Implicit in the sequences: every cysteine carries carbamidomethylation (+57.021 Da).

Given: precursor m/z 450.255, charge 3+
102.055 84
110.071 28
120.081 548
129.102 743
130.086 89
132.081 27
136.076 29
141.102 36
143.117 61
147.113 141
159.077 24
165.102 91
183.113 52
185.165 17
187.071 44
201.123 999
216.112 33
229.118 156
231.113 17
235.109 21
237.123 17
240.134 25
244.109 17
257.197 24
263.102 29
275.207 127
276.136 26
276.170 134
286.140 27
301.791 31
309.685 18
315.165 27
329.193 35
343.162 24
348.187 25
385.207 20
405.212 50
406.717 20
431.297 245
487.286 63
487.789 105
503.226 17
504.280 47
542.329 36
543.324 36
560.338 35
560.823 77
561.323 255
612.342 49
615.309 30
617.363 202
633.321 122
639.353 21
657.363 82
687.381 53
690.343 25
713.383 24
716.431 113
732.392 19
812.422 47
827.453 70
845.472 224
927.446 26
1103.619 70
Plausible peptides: {"DLFKEVGEGVKK": "99%"}
Bonds covered: 9 of 11 | Source protein: t-SNARE coiled-coil homology domain-containing protein (SMACR_06768, A0A8S8ZRT6) | Protein positions: 78-89 | Protein's organism: Sordaria macrospora | Observed mass: 1347.743 Da
Fragment matches:
102.055  immonium E
120.081  immonium F
129.102  y1-H2O
130.086  y1-NH3
147.113  y1
159.077  GE-CO internal
187.071  GE internal
201.123  a2
229.118  b2
257.197  y2-H2O
275.207  y2
276.170  FK internal
286.140  EVG internal
343.162  VGEG internal
348.187  a3
405.212  FKE internal
431.297  y4
487.286  y9²⁺
504.280  b4
542.329  y5-H2O
560.338  y5
560.823  y10²⁺
615.309  b5-H2O
617.363  y6
633.321  b5
716.431  y7
732.392  b6
827.453  y8-H2O
845.472  y8
1103.619  y10-NH3

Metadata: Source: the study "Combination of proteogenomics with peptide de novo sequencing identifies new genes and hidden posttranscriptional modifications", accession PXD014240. Organism(s): Sordaria macrospora. The sample: strain: R19027 (wild type); genotype: wild type; genome: PRJNA391581; material: mycelium; time: 7 days; medium: BMM liquid medium; method: trypsin digestion, pH 8. The peptides come from proteins digested with trypsin.